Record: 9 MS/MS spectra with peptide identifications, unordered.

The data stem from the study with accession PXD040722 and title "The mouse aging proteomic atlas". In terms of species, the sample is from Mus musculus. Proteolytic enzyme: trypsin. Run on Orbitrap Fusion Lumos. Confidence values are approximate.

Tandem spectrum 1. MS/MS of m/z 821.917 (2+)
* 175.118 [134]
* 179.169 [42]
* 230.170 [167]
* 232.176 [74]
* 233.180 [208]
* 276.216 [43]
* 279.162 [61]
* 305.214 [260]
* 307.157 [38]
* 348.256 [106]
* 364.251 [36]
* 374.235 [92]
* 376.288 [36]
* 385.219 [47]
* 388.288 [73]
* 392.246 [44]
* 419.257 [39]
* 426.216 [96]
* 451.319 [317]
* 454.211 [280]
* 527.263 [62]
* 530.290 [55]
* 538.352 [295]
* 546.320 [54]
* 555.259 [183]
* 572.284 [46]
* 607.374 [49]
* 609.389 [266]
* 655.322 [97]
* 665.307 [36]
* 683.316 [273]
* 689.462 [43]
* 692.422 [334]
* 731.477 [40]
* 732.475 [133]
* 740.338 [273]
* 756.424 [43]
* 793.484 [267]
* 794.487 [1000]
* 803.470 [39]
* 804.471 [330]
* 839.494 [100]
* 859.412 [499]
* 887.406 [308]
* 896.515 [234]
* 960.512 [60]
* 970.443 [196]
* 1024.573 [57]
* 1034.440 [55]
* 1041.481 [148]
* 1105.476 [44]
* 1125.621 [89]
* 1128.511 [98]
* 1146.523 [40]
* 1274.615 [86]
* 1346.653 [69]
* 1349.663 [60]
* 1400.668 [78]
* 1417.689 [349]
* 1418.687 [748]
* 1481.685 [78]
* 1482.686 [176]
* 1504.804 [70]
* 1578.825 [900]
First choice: [+304.2071]-C[+45.9877]TQGFM[+15.9949]ASK[+304.2071], 0.90
From protein: Vitronectin (Vtn, P29788)
Residues: 28-36
Species: Mus musculus
Fragment matches: 451.319 (y1+), 538.352 (y2+), 609.389 (y3+), 756.424 (y4+), 960.512 (y6+), 454.211 (b1+), 555.259 (b2+), 683.316 (b3+), 740.338 (b4+), 887.406 (b5+), 1034.440 (b6+), 1105.476 (b7+), 692.422 (y4-CH4SO+), 839.494 (y5-CH4SO+), 896.515 (y6-CH4SO+), 1024.573 (y7-CH4SO+), 1125.621 (y8-CH4SO+), 665.307 (b3-H2O+), 970.443 (b6-CH4SO+), 1041.481 (b7-CH4SO+), 1128.511 (b8-CH4SO+), 426.216 (a1+), 527.263 (a2+), 655.322 (a3+), 859.412 (a5+), 305.214 (cleaved tag)

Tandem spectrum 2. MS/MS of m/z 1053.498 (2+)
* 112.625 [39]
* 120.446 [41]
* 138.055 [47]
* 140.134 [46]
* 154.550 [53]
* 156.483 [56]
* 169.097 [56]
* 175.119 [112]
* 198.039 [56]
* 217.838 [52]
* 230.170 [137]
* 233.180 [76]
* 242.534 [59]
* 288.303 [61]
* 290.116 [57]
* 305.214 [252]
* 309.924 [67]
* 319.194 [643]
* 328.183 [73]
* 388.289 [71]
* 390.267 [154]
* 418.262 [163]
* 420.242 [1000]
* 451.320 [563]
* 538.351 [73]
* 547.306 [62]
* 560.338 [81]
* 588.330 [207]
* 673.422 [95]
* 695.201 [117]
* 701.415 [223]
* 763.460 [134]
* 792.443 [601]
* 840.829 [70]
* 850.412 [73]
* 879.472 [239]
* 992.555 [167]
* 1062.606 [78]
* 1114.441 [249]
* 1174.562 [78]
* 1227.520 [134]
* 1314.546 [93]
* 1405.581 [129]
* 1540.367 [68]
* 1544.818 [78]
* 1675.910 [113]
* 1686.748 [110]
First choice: [+304.2071]-DPALC[+45.9877]C[+45.9877]DLSPEDK[+304.2071], 0.90
Fragment matches: 451.320 (y1+), 792.443 (y4+), 879.472 (y5+), 992.555 (y6+), 1405.581 (y9+), 1686.748 (y12+), 420.242 (b1+), 588.330 (b3+), 701.415 (b4+), 850.412 (b5+), 1114.441 (b7+), 1227.520 (b8+), 1314.546 (b9+), 560.338 (a3+), 673.422 (a4+), 169.097 (internal-PA), 695.201 (internal-PALC[+45.9877]C[+45.9877]D), 305.214 (cleaved tag)

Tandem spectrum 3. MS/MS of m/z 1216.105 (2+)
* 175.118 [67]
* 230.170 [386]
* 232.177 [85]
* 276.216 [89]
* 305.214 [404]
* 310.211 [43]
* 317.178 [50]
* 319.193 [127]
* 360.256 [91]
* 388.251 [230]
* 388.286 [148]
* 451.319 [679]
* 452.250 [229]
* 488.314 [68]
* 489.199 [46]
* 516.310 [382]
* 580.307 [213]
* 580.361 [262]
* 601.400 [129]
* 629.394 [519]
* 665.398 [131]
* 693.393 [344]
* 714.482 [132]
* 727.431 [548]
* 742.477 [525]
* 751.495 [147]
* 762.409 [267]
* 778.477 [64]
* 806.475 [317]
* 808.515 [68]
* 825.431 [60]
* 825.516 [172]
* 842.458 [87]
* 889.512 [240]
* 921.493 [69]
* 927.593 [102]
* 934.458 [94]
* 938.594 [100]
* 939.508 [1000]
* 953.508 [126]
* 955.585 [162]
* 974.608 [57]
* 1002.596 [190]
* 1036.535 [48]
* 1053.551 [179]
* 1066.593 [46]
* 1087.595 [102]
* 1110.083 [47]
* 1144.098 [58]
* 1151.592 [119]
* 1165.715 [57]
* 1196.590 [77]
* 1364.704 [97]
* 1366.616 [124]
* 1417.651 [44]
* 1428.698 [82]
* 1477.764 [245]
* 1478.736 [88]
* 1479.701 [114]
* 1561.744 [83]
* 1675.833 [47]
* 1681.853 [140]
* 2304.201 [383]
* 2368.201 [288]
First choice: [+304.2071]-M[+15.9949]QLIM[+15.9949]LC[+45.9877]YNPDFEK[+304.2071], 0.90
From protein: Glutathione S-transferase Mu 1 (Gstm1, P10649)
Residues: 109-122
Species: Mus musculus
Fragment matches: 451.319 (y1+), 580.361 (y2+), 727.431 (y3+), 842.458 (y4+), 939.508 (y5+), 1053.551 (y6+), 452.250 (b1+), 580.307 (b2+), 693.393 (b3+), 806.475 (b4+), 953.508 (b5+), 1066.593 (b6+), 825.431 (y4-NH3+), 921.493 (y5-H2O+), 1036.535 (y6-NH3+), 516.310 (b2-CH4SO+), 629.394 (b3-CH4SO+), 742.477 (b4-CH4SO+), 889.512 (b5-CH4SO+), 1002.596 (b6-CH4SO+), 1151.592 (b7-CH4SO+), 1428.698 (b9-CH4SO+), 665.398 (a3+), 778.477 (a4+), 489.199 (internal-PDFE), 305.214 (cleaved tag)

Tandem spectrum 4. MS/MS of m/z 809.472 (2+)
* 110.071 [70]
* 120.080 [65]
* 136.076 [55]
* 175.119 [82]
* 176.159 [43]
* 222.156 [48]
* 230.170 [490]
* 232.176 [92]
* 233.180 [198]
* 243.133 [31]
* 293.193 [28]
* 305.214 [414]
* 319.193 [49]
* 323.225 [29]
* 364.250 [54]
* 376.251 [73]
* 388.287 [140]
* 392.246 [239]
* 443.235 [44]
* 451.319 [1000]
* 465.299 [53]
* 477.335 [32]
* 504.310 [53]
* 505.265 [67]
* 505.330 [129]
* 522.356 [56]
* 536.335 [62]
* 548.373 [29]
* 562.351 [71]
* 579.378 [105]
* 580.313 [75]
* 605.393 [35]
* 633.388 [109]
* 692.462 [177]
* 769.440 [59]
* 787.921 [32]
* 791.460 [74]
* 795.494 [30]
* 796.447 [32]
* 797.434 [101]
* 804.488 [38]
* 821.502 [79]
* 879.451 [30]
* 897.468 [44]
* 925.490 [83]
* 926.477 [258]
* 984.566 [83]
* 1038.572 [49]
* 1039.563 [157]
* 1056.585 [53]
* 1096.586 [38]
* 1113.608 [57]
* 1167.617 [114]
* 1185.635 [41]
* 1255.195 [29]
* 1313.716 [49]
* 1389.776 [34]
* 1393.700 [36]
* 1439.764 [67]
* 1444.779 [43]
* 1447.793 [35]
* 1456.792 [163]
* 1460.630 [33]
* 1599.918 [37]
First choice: [TMTpro]-SLEYELQK[TMTpro], 0.99
Bond coverage: 7 of 7
From protein: Nesprin-1 (Syne1, Q6ZWR6)
Residues: 4028-4035
Species: Mus musculus
Stretches of unproven order: none
Fragment matches: 451.319 (y1+), 579.378 (y2+), 692.462 (y3+), 821.502 (y4+), 984.566 (y5+), 1113.608 (y6+), 392.246 (b1+), 505.330 (b2+), 797.434 (b4+), 926.477 (b5+), 1039.563 (b6+), 1167.617 (b7+), 562.351 (y2-NH3+), 1096.586 (y6-NH3+), 364.250 (a1+), 477.335 (a2+), 769.440 (a4+), 243.133 (internal-LE), 136.076 (imm. Y), 305.214 (cleaved tag)

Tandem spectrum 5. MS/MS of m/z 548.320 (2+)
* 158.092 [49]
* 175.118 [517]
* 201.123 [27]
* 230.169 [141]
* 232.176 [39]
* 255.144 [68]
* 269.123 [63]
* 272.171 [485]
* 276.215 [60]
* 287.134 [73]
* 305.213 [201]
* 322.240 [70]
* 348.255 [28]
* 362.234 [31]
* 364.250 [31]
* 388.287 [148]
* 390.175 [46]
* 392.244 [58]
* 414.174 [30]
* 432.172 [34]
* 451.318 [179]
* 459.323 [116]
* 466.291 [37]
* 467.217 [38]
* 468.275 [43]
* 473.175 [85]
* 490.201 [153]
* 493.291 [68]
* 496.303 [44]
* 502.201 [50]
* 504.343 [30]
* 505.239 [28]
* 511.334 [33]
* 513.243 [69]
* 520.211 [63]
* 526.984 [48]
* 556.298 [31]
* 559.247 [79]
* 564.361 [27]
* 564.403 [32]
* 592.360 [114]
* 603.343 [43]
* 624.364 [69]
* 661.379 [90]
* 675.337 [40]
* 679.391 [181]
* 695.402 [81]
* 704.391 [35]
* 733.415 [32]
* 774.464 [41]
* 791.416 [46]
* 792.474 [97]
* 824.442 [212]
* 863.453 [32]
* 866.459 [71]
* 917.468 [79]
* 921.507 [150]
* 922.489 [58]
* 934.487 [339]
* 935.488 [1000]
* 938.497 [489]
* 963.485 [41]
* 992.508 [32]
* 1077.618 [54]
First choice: [TMTpro]-STVSLER, 0.98
Bond coverage: 6 of 6
From protein: Prostaglandin F2 receptor negative regulator (Ptgfrn, Q9WV91)
Residues: 764-770
Species: Mus musculus
Stretches of unproven order: none
Fragment matches: 175.118 (y1+), 603.343 (y5+), 704.391 (y6+), 392.244 (b1+), 493.291 (b2+), 592.360 (b3+), 679.391 (b4+), 792.474 (b5+), 158.092 (y1-NH3+), 287.134 (y2-NH3+), 661.379 (b4-H2O+), 774.464 (b5-H2O+), 364.250 (a1+), 564.361 (a3+), 305.213 (cleaved tag)

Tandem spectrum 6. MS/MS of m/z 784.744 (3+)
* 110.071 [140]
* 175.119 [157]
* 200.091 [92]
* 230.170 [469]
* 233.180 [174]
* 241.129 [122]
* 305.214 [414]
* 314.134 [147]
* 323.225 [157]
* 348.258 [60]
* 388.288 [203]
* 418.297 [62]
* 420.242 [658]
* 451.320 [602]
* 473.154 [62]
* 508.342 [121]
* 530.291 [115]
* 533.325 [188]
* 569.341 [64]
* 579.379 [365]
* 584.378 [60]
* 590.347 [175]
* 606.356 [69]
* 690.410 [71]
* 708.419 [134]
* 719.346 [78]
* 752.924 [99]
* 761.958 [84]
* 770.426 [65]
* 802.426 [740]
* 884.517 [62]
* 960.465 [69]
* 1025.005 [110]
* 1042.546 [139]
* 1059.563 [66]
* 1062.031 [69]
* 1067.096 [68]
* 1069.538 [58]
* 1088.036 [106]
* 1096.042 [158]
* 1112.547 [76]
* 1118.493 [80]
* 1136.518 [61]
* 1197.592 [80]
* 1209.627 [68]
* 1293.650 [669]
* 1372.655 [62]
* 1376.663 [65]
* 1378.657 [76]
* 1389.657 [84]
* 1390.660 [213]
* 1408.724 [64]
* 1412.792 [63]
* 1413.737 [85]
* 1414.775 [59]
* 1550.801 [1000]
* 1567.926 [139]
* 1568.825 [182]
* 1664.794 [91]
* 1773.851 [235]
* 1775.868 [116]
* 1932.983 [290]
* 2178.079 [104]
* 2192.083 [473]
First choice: [+304.2071]-DLGPDTRPPEC[+45.9877]IEQK[+304.2071], 0.90
From protein: Polypeptide N-acetylgalactosaminyltransferase 3 (Galnt3, P70419)
Residues: 163-177
Species: Mus musculus
Fragment matches: 451.320 (y1+), 579.379 (y2+), 708.419 (y3+), 1293.650 (y8+), 1550.801 (y10+), 1932.983 (y14+), 420.242 (b1+), 533.325 (b2+), 590.347 (b3+), 802.426 (b5+), 530.291 (b7++), 1773.851 (b13+), 690.410 (y3-H2O+), 1042.546 (b7-NH3+), 314.134 (internal-PDT), 473.154 (internal-PPEC[+45.9877]), 305.214 (cleaved tag)

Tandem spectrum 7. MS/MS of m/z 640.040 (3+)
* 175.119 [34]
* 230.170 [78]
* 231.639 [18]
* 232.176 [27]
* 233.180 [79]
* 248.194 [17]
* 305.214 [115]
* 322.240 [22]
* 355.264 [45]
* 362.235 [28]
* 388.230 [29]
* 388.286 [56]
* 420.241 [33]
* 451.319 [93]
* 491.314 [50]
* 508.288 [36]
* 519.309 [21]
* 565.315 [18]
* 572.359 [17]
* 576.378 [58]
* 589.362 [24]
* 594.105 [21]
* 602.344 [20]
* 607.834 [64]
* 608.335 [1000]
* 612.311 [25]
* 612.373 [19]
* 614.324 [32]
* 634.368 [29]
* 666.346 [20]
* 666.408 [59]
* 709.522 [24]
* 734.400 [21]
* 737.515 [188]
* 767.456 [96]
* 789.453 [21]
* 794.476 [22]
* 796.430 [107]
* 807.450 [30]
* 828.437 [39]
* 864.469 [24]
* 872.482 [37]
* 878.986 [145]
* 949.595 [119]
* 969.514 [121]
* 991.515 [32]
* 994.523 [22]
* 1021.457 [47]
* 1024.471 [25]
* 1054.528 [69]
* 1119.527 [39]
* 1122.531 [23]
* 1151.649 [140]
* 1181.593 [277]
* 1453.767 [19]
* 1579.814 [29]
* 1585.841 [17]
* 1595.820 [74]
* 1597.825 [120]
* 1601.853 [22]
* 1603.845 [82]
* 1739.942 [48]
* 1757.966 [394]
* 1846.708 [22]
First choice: [TMTpro]-K[TMTpro]PDSDTSQK[TMTpro], 0.95
Bond coverage: 5 of 8
Stretches of unproven order: P2-D3, S4-D5, S7-Q8
Fragment matches: 451.319 (y1+), 666.408 (y3+), 767.456 (y4+), 969.514 (y6+), 1181.593 (y8+), 737.515 (b1+), 949.595 (b3+), 1151.649 (b5+), 734.400 (b8++), 864.469 (y5-H2O+), 709.522 (a1+), 634.368 (p-NH3+++), 305.214 (cleaved tag)

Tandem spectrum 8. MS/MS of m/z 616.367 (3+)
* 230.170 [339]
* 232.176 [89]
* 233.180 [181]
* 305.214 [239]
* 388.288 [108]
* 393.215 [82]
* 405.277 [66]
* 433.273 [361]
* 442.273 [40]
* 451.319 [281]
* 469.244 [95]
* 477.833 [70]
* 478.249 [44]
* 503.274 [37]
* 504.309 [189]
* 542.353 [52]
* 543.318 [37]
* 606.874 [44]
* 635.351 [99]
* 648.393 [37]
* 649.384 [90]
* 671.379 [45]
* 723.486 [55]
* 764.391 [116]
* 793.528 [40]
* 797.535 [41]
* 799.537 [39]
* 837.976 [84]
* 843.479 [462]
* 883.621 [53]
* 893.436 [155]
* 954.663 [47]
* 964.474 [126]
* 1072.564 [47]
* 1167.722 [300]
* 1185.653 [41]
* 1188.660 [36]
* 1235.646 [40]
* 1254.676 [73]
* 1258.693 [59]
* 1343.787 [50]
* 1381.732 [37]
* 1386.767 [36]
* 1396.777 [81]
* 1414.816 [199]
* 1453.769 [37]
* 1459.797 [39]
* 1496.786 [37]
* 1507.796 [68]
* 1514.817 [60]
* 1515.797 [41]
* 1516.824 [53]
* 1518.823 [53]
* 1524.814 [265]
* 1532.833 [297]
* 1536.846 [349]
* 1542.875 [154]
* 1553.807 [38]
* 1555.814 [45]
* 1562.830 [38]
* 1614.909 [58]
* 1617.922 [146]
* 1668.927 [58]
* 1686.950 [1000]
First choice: [TMTpro]-QAMEEAK[TMTpro]K[TMTpro], 0.99
Bond coverage: 7 of 7
From protein: Nebulin (Neb, A0A571BF58)
Residues: 3484-3491
Species: Mus musculus
Stretches of unproven order: none
Fragment matches: 451.319 (y1+), 883.621 (y2+), 954.663 (y3+), 477.833 (y3++), 542.353 (y4++), 606.874 (y5++), 1343.787 (y6+), 1414.816 (y7+), 433.273 (b1+), 504.309 (b2+), 635.351 (b3+), 764.391 (b4+), 893.436 (b5+), 964.474 (b6+), 1396.777 (b7+), 405.277 (a1+), 305.214 (cleaved tag)

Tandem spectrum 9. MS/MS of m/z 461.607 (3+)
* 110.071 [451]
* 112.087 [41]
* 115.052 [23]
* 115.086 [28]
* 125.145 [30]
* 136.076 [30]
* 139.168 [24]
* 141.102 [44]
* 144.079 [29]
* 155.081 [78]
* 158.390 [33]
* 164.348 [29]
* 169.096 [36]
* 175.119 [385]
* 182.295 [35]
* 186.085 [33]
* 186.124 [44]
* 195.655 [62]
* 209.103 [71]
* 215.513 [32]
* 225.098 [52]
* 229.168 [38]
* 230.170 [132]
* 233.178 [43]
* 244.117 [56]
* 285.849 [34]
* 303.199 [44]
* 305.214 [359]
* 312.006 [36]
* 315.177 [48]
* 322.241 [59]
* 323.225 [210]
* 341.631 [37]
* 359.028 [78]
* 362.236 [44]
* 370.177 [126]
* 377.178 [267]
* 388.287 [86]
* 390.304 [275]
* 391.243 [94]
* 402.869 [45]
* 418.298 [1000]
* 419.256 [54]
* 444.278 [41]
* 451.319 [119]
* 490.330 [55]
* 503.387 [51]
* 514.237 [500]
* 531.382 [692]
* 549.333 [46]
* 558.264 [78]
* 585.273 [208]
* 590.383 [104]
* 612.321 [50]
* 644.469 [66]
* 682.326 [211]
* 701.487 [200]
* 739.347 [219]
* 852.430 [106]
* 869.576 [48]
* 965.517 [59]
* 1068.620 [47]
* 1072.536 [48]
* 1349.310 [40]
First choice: [TMTpro]-IILGPAHSDR, 0.99
Bond coverage: 8 of 9
From protein: Cell adhesion molecule CEACAM10 (Ceacam10, Q61400)
Residues: 209-218
Species: Mus musculus
Stretches of unproven order: S8-D9
Fragment matches: 175.119 (y1+), 377.178 (y3+), 514.237 (y4+), 585.273 (y5+), 682.326 (y6+), 739.347 (y7+), 370.177 (y7++), 852.430 (y8+), 965.517 (y9+), 418.298 (b1+), 531.382 (b2+), 644.469 (b3+), 701.487 (b4+), 869.576 (b6+), 390.304 (a1+), 503.387 (a2+), 141.102 (internal-PA-CO), 155.081 (internal-GP), 169.096 (internal-PA), 209.103 (internal-AH), 225.098 (internal-HS), 110.071 (imm. H), 112.087 (imm. R-NH3), 305.214 (cleaved tag)